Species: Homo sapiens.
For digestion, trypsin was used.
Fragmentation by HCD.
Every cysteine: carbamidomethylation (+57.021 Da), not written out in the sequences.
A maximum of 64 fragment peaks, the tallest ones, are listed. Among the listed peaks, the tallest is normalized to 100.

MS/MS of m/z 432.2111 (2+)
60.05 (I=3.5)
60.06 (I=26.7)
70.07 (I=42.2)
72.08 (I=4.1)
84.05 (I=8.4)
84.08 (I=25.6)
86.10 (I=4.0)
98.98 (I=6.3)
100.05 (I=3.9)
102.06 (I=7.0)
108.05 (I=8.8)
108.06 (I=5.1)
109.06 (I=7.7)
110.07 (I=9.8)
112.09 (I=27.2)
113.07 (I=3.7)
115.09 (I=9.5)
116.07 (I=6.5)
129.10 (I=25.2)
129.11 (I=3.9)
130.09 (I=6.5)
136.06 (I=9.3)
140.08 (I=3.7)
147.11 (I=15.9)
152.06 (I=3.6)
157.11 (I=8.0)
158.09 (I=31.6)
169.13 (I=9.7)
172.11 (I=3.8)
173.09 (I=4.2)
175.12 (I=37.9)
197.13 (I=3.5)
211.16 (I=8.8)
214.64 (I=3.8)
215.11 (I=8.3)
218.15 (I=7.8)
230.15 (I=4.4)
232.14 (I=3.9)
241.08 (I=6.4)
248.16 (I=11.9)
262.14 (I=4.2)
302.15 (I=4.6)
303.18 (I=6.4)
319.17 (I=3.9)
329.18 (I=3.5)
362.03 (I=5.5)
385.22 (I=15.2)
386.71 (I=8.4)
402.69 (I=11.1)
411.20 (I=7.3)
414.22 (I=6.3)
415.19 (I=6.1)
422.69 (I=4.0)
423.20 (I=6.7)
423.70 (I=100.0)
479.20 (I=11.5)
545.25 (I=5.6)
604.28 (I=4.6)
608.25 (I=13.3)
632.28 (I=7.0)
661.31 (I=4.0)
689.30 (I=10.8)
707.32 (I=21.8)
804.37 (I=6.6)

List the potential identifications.
RVECSGR
Confidence: 99%
Other candidates: none

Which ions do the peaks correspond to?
{"immonium S": 60.05, "immonium V": 72.08, "immonium E-H2O": 84.05, "immonium E": 102.06, "immonium R-NH3": 112.09, "a1": 129.11, "y1-H2O": 157.11, "y1-NH3": 158.09, "y1": 175.12, "y2-NH3": 215.11, "y2": 232.14, "y3-NH3": 302.15, "y3": 319.17, "b3": 385.22, "p-NH3 2+": 423.70, "y4": 479.20, "b4": 545.25, "a5": 604.28, "y5": 608.25, "b5": 632.28, "a6": 661.31, "b6": 689.30, "y6": 707.32}

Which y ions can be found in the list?
y1, y2, y3, y4, y5 and y6.